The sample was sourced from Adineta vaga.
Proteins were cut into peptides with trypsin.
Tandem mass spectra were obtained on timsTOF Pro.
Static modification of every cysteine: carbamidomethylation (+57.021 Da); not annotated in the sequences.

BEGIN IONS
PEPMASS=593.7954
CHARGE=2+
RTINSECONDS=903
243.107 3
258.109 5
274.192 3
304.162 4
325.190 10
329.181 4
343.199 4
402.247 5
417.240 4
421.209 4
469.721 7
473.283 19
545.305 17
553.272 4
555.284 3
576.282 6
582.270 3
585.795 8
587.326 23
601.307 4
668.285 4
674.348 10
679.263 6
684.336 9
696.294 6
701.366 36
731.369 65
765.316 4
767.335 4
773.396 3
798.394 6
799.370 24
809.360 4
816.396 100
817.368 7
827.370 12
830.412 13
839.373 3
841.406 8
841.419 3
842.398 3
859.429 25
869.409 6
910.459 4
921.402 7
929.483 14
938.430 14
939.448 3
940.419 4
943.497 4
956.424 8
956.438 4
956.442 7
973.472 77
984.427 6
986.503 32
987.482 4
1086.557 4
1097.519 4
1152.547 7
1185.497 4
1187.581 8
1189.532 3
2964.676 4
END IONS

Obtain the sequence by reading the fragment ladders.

The uncharged mass of the precursor at m/z 593.7954 (2+) is 1185.576 Da.

Here is the y series, read from the C-terminus and starting from water plus a proton (19.018):
y2 274.192: +255.174 = a gap, perhaps R + V
y3 402.247: +128.055 = Q
y4 473.283: +71.036 = A
y5 587.326: +114.043 = N
y6 701.366: +114.040 = N
y7 816.396: +115.030 = D
y8 929.483: +113.087 = L/I
y9 986.503: +57.020 = G
Beyond the last y ion, up to the whole peptide (MH+): 200.08 = a gap, perhaps A + E

Result: {200.08}GLDNNAQ{255.174}, incomplete where a mass is shown. Each L may be isoleucine.

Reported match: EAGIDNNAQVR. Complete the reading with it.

- EA: calculated 200.080, observed 200.08
- VR: calculated 255.170, observed 255.174
The peptide's calculated mass is 1185.574 Da.

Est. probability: 0.99
Peaks accounted for:
258.11,b3
274.19,y2
402.25,y3
473.28,y4
587.33,y5
684.34,y6-NH3
696.29,b7-H2O
701.37,y6
767.34,b8-H2O
798.39,y7-H2O
799.37,y7-NH3
816.40,y7
929.48,y8
986.50,y9
Likely co-fragmented peptide: TINQGEQLER, 2+, precursor 594.30. Ions: y2 304.16, b3 329.18, y4 545.31, y5 674.35, y6 731.37, y7 859.43, y8 973.47, y9 1086.56